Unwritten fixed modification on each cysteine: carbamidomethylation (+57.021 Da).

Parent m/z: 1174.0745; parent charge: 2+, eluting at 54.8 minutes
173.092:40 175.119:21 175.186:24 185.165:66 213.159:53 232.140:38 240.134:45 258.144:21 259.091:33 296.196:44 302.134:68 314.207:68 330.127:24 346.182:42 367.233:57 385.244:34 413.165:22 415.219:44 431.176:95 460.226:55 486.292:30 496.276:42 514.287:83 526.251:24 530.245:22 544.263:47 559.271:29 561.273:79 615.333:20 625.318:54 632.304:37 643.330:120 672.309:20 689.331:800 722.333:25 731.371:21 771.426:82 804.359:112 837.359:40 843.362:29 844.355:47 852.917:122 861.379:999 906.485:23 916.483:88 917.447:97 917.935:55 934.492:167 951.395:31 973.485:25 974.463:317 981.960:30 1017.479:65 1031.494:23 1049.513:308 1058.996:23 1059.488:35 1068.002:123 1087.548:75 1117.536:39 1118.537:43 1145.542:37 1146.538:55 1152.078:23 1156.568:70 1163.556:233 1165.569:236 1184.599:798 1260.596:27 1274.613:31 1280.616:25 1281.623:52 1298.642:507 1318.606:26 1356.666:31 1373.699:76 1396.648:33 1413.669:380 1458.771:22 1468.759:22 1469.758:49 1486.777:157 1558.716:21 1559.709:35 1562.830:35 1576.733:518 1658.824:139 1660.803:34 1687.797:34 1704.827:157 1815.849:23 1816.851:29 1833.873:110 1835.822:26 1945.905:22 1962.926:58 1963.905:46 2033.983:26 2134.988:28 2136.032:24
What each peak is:
m/z 175.119: y1 +R
m/z 232.140: y2 +G
m/z 346.182: y3 +N
m/z 460.226: y4 +N
m/z 561.273: y5 +T
m/z 632.304: y6 +A
m/z 689.331: y7 +G
m/z 804.359: y8 +D
m/z 861.379: y9 +G
m/z 974.463: y10 +I
m/z 1087.548: y11 +L
m/z 1184.599: y12 +P
m/z 1298.642: y13 +N
m/z 1413.669: y14 +D
m/z 1576.733: y15 +Y
m/z 1704.827: y16 +K
m/z 852.917: y16^2
m/z 1833.873: y17 +E
m/z 1962.926: y18 +E
m/z 981.960: y18^2
m/z 1017.479: y19^2 +A
m/z 2134.988: y20 +T
m/z 1068.002: y20^2
m/z 1117.536: y21^2 +V
m/z 213.159: b2 +LV
m/z 314.207: b3 +T
m/z 385.244: b4 +A
m/z 514.287: b5 +E
m/z 643.330: b6 +E
m/z 771.426: b7 +K
m/z 934.492: b8 +Y
m/z 1049.513: b9 +D
m/z 1163.556: b10 +N
m/z 1373.699: b12 +PL
m/z 1486.777: b13 +I
m/z 1658.824: b15 +GD
m/z 672.309: y7-17
m/z 843.362: y9-18
m/z 844.355: y9-17
m/z 1281.623: y13-17
m/z 1396.648: y14-17
m/z 1558.716: y15-18
m/z 1559.709: y15-17
m/z 1687.797: y16-17
m/z 1815.849: y17-18
m/z 1816.851: y17-17
m/z 1058.996: y20-18^2
m/z 1059.488: y20-17^2
m/z 296.196: b3-18
m/z 367.233: b4-18
m/z 496.276: b5-18
m/z 625.318: b6-18
m/z 916.483: b8-18
m/z 1031.494: b9-18
m/z 1145.542: b10-18
m/z 1146.538: b10-17
m/z 1356.666: b12-17
m/z 1468.759: b13-18
m/z 1469.758: b13-17
m/z 185.165: a2
m/z 486.292: a5
m/z 615.333: a6
m/z 1165.569: p-17^2
m/z 173.092: TA internal
m/z 240.134: EK-18 internal
m/z 258.144: EK internal
m/z 259.091: EE internal
m/z 302.134: TAE internal
m/z 330.127: AEE internal
m/z 431.176: TAEE internal
Top hit: LVTAEEKYDNPLIGDGATNNGR
Est. probability: 0.99
Modifications: none
Elemental formula: C99H159N29O37
Precursor error: -4.6 ppm
Backbone bonds with an ion: 21 of 21
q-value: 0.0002
Source protein: Putative RagA protein (PBR_0001, D8DXH1)
Residues the ladder does not order: none

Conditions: Sample: Segatella baroniae B14. The sample: strain: B14; material: cells; medium: M2-B. The peptides result from digestion with trypsin. Instrument: Q Exactive HF (fragmentation by HCD).